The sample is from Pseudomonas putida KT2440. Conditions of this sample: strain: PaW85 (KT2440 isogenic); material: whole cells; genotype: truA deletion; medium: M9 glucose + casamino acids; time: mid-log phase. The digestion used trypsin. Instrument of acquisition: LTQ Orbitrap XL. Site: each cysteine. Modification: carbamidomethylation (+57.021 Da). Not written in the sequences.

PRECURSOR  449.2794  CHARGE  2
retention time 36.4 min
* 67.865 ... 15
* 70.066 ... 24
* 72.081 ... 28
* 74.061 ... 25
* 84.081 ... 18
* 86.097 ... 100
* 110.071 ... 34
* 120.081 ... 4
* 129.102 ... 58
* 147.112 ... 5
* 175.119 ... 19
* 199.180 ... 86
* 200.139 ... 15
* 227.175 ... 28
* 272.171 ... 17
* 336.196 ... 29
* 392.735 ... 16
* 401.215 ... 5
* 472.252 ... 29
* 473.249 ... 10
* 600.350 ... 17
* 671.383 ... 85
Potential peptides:
1. LIAKAPER (very high)
Modified residues: none; Molecular formula: C40H72N12O11; Theoretical neutral mass: 896.5444 Da; Bond coverage: 6 of 7; Taxon: Pseudomonas putida; Stretches of unproven order: P6-E7
Peak labels:
86.097: L/I immonium
199.180: a(2)
671.383: y(6)
336.196: y(6)^2+
472.252: y(4)
227.175: b(2)
70.066: P immonium
175.119: y(1)
84.081: K-NH3 immonium
600.350: y(5)
392.735: y(7)^2+
200.139: internal AK
401.215: y(3)